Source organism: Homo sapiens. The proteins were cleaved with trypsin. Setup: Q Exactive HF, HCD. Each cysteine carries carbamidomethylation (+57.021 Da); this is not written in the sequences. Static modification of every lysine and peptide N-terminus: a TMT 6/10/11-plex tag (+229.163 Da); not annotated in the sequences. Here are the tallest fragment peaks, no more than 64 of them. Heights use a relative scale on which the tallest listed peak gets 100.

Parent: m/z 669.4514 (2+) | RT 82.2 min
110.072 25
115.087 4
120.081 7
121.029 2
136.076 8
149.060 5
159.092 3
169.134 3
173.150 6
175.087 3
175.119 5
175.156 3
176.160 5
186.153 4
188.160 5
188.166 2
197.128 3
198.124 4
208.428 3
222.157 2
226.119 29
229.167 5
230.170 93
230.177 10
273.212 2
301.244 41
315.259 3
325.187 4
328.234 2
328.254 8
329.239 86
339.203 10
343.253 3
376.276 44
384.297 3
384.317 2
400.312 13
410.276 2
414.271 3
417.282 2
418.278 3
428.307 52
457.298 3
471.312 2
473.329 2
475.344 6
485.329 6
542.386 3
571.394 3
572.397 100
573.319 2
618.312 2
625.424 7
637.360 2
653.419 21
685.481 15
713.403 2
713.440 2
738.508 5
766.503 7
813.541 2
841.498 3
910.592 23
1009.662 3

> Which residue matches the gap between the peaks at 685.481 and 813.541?
A residue mass of 128.059, that of glutamine (Q), matches the observed gap of 128.060.

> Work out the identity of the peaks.
376.276 y1 +K | 475.344 y2 +V | 572.397 y3 +P | 685.481 y4 +I | 813.541 y5 +Q | 910.592 y6 +P | 1009.662 y7 +V | 329.239 b1 +V | 428.307 b2 +V | 653.419 b4 +PQ | 766.503 b5 +I | 301.244 a1 | 400.312 a2 | 625.424 a4 | 738.508 a5 | 169.134 int. VP-28 | 197.128 int. VP | 198.124 int. PQ-28 | 226.119 int. PQ | 325.187 int. VPQ | 339.203 int. PQI | 230.170 intact tag

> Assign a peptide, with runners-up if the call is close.
VVPQIPVK
Estimated confidence: confident, 99%
Other possibilities: none

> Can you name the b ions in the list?
b1, b2, b4 and b5.

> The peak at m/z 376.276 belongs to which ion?
m/z 376.276 is due to y1, that is, the last residue (K), charge 1+.